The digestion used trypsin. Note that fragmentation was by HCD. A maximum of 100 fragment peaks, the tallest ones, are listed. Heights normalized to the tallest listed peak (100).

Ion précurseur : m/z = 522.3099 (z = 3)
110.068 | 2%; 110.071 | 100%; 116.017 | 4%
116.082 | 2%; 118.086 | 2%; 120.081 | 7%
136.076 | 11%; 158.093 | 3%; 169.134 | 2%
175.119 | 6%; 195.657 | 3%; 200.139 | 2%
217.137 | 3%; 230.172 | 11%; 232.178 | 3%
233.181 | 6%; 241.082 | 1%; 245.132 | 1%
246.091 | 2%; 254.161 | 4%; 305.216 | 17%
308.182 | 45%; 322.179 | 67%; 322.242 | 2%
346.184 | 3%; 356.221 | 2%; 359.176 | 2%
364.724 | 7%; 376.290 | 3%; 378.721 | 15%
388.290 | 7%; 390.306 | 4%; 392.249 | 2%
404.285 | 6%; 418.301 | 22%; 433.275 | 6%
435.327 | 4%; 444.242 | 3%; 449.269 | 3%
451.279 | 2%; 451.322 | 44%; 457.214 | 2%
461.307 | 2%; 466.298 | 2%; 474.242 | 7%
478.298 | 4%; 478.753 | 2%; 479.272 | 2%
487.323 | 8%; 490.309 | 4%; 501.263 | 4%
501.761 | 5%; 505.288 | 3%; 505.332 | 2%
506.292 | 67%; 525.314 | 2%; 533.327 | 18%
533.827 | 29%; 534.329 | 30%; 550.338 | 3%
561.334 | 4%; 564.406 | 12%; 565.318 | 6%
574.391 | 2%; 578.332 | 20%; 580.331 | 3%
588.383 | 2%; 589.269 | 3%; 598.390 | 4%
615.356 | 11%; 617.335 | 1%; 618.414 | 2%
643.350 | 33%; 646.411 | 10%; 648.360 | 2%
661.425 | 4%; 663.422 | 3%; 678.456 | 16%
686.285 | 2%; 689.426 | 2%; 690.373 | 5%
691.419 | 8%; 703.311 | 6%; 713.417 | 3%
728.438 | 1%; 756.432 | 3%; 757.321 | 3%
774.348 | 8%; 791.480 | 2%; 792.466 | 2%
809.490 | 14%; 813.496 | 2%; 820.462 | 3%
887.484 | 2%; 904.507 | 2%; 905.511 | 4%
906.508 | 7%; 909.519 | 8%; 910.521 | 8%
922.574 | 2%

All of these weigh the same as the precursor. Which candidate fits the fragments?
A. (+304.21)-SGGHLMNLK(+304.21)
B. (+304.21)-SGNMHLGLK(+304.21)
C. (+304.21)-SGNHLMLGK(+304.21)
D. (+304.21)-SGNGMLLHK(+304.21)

A. Matched b and y ions per candidate: 15 for A, 5 for B, 4 for C and 4 for D.

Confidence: 99%
Peaks accounted for:
- 110.071: H immonium
- 217.137: LM-28 internal
- 245.132: LM internal
- 246.091: MN internal
- 305.216: intact tag
- 322.179: b4^2
- 359.176: LMN internal
- 378.721: b5^2
- 392.249: b1
- 444.242: b6^2
- 449.269: b2
- 451.322: y1
- 478.298: a3
- 501.263: b7^2
- 501.761: b7^2 13C
- 506.292: b3
- 564.406: y2
- 615.356: a4
- 643.350: b4
- 661.425: y3-17
- 678.456: y3
- 728.438: a5
- 756.432: b5
- 791.480: y4-18
- 792.466: y4-17
- 809.490: y4
- 887.484: b6
- 922.574: y5